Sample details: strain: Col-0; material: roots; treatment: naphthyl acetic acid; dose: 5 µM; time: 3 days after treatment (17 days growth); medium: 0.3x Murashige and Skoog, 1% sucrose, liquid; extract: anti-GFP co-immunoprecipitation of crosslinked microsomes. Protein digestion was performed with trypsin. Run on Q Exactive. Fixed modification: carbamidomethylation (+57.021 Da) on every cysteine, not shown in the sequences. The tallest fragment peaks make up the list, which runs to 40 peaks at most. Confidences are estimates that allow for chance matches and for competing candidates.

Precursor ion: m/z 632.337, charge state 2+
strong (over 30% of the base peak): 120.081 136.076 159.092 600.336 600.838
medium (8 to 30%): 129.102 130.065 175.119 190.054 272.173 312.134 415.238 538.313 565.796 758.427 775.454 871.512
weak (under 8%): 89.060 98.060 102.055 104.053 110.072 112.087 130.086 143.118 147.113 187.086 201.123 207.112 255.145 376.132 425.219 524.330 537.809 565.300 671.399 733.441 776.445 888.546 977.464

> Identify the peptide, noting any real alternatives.
(ac)-M(ox)WLSFLRPR, probability 99%

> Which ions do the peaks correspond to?
104.05 M immonium
112.09 R-17 immonium
120.08 F immonium
159.09 W immonium
175.12 y1
190.05 b1
201.12 int. LS
255.15 y2-17
272.17 y2
312.13 b2-64
376.13 b2
425.22 b3-64
524.33 y4-17
537.81 y8^2+
538.31 y8^2+ 13C
600.34 p-64^2+
600.84 p-64^2+ 13C
671.40 y5-17
758.43 y6-17
775.45 y6
871.51 y7-17
888.55 y7

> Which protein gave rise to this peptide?
Protein TRANSPARENT TESTA 9 (TT9, Q8W4P9), residues 1 to 9; number of other genes with the same peptide: 3.

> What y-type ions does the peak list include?
y1, y2, y6, y7 and y8.

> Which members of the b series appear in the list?
b1 and b2.